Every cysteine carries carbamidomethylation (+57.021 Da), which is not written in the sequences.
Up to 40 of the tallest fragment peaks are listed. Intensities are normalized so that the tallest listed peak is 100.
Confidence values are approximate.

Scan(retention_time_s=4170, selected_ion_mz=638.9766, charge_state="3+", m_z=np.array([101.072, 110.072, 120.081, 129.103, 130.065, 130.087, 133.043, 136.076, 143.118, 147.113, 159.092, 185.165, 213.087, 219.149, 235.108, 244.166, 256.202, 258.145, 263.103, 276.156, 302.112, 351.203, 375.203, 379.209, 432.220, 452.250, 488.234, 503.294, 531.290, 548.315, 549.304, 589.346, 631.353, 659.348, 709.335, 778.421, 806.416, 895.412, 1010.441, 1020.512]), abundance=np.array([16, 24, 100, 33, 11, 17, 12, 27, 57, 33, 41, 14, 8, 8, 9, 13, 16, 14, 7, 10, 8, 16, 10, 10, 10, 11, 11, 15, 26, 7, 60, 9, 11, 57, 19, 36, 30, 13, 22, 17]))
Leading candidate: SRTSVQFVDWCPTGFK
Match probability: 99%
Calculated monoisotopic mass: 1913.9094 Da; Precursor error: -0.8 ppm; Explained intensity: 71%; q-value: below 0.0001; Protein's organism: Mus musculus; Neutral mass: 1913.908 Da; Order not fixed by the main ion series: S1-S4, G14-F15
Ion assignments: 147.113 = y1, 351.203 = y3, 452.250 = y4, 549.304 = y5, 709.335 = y6, 895.412 = y7, 1010.441 = y8, 432.220 = b4, 531.290 = b5, 659.348 = b6, 806.416 = b7, 1020.512 = b9, 129.103 = y1-H2O, 130.087 = y1-NH3, 503.294 = a5, 631.353 = a6, 778.421 = a7, 302.112 = int. DW, 375.203 = int. VQF, 101.072 = immonium Q, 120.081 = immonium F, 133.043 = immonium C(cam), 159.092 = immonium W

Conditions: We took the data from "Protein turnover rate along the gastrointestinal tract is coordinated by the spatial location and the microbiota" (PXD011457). Organism(s): Mus musculus. Experimental condition: fraction: SAX fraction pH 3. Cleavage enzyme: trypsin. Ions fragmented via HCD.